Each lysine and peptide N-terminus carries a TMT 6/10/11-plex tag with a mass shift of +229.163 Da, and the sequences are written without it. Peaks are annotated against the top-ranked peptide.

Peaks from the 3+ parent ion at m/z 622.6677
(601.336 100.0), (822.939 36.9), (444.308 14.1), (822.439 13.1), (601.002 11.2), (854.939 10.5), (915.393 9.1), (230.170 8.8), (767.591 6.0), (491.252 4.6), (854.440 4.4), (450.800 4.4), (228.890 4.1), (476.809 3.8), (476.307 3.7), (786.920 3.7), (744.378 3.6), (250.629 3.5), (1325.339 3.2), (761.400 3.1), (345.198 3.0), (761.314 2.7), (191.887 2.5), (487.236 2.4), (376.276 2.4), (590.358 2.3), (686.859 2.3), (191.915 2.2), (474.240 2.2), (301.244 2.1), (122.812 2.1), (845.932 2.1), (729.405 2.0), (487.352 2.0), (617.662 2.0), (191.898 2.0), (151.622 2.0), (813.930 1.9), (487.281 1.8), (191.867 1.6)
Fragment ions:
m/z 230.170: intact tag
m/z 345.198: b1
m/z 376.276: y1
m/z 444.308: y4-CH4SO^2
m/z 474.240: b2
m/z 476.307: y4^2
m/z 476.809: y4^2 M+1
m/z 601.336: parent-CH4SO^3
m/z 729.405: y8-CH4SO^2
m/z 761.400: y8^2
m/z 915.393: b5
First choice: DEYYDAM[Oxidation]KK (prob. 0.90)
Formula: C75[13C]12H135N14[15N]3O25S | Calculated monoisotopic mass: 1864.9849 Da | Share of listed intensity explained: 52% | Bond coverage: 4 of 8 | Source protein: Foldase protein PrsA (prsA, A0AAX0K1Y8) | Position in protein: 36-44 | Observed mass: 1864.981 Da | Residues whose order the peaks leave open: Y3-D5, A6-K8

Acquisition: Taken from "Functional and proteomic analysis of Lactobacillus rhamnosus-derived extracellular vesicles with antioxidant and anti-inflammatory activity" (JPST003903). In terms of species, the sample is from Lacticaseibacillus rhamnosus. Protein digestion was performed with trypsin. Fragmentation by HCD.